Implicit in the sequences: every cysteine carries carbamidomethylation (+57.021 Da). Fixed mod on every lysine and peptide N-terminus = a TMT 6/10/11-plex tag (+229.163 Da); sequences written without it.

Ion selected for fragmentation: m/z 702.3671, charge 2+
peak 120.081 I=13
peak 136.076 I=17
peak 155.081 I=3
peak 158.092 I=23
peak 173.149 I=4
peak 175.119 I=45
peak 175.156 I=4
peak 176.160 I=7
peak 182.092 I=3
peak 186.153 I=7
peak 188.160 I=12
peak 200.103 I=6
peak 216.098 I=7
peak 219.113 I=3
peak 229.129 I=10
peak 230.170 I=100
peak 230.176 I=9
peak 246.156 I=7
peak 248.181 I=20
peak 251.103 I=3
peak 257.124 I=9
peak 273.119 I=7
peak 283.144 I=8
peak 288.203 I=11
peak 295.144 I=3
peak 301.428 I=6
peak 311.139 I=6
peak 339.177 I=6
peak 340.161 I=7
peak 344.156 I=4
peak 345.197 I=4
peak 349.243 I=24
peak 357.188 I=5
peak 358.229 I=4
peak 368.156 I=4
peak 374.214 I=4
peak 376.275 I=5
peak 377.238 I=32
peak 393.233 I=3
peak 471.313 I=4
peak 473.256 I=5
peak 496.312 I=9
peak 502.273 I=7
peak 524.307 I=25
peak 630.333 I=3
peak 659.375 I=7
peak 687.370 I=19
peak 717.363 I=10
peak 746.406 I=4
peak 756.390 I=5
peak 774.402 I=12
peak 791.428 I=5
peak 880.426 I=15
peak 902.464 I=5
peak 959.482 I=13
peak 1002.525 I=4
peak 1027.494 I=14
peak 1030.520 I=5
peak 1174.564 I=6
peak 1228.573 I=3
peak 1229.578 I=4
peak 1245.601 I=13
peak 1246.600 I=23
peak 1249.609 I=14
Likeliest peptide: FFYSQGAQAR (prob. 99%)
Molecular formula: C62[13C]4H95N16[15N]O17
Calculated mass: 1402.7196 Da
Precursor error: +0.0 ppm
Cleavages seen: 9 of 9
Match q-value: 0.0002
Protein: Phosphatase and actin regulator 1 (Phactr1, Q2M3X8)
Organism: Mus musculus
Neutral mass: 1402.720 Da
Residues the ladder does not order: none
Peak identities:
ion	m/z
immonium F	120.081
immonium Y	136.076
y1-NH3	158.092
y1	175.119
internal AQ	200.103
internal SQ	216.098
y2-NH3	229.129
cleaved tag	230.170
y2	246.156
internal YS	251.103
internal QGA	257.124
internal SQG	273.119
internal FY-CO	283.144
internal FY	311.139
internal SQGA	344.156
a1	349.243
y3-NH3	357.188
y3	374.214
b1	377.238
a2	496.312
y5	502.273
b2	524.307
y6	630.333
a3	659.375
b3	687.370
y7	717.363
a4	746.406
b4-H2O	756.390
b4	774.402
y8	880.426
b5	902.464
b6	959.482
a7	1002.525
y9	1027.494
b7	1030.520

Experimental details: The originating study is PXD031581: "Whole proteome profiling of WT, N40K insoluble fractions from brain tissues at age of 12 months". Source organism: Mus musculus. Recorded for this sample: run type: fraction series; material: hippocampus; time: 12 months of age; extract: RIPA-insoluble fraction (8 M urea, 2% SDS); tmt mix: wild type and N40K transgenic; fraction: 30. Enzyme used for proteolysis: trypsin. Precursors were fragmented using HCD; instrument: Q Exactive HF.